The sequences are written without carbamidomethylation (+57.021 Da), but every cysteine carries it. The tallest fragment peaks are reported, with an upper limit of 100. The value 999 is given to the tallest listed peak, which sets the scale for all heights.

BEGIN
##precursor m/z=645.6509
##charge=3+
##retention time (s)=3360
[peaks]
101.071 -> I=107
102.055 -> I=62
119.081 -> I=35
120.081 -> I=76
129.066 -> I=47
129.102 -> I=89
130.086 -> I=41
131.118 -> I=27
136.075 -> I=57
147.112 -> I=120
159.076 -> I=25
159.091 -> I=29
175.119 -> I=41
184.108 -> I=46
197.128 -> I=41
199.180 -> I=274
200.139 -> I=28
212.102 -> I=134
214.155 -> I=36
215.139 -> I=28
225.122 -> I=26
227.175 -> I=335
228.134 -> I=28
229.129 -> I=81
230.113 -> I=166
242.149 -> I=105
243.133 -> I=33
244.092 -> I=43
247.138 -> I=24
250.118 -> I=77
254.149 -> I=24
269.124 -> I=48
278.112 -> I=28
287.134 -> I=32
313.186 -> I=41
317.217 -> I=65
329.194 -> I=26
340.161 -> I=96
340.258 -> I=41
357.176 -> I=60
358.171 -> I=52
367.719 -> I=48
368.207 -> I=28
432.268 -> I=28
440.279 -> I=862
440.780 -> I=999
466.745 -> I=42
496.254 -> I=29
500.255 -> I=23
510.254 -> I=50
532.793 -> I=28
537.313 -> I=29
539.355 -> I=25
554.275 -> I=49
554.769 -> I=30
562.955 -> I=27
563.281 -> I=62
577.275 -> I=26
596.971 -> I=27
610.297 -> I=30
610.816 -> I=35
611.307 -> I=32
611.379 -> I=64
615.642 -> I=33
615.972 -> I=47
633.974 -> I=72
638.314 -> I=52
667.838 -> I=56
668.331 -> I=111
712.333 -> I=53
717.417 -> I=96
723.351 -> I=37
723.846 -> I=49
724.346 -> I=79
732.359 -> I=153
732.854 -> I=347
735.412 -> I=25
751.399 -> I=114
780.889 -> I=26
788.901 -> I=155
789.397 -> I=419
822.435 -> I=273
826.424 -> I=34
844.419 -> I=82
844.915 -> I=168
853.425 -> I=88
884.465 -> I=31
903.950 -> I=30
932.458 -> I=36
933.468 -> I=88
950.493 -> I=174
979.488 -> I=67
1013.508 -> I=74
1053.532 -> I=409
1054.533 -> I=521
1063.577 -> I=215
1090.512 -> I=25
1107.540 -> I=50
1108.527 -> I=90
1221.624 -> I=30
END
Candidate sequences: {"AGTQIENIEEDFRN(+0.98)GLK": 0.65, "AGTQIENIEEDFRDGLK": 0.30}
Measured neutral mass: 1933.931 Da
Peak identities (best match): 101.071 = a2; 102.055 = Imm-E; 120.081 = Imm-F; 129.066 = b2; 129.102 = y1-H2O; 130.086 = y1-NH3; 147.112 = y1; 212.102 = b3-H2O; 230.113 = b3; 269.124 = int GTQ-H2O; 287.134 = int GTQ; 317.217 = y3; 340.161 = b4-H2O; 357.176 = int IEN; 358.171 = b4; 368.207 = y6(2+); 554.769 = y9(2+); 611.307 = y10(2+); 668.331 = y11(2+); 723.846 = y12-H2O(2+); 724.346 = y12-NH3(2+); 732.854 = y12(2+); 735.412 = y6; 780.889 = y13-NH3(2+); 789.397 = y13(2+); 844.419 = y14-H2O(2+); 844.915 = y14-NH3(2+); 853.425 = y14(2+); 903.950 = y15(2+); 932.458 = y16(2+); 979.488 = y8; 1090.512 = y9-H2O; 1108.527 = y9; 1221.624 = y10

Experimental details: Organism: Homo sapiens. Sample conditions: clinical group: histologically normal; time: fetal; material: heart; extract: SDS-PAGE gel protein fractionation; method: gel fractionation, LTQ Orbitrap Velos; fraction: 06. Cleavage enzyme: trypsin. MS/MS fragmentation: HCD.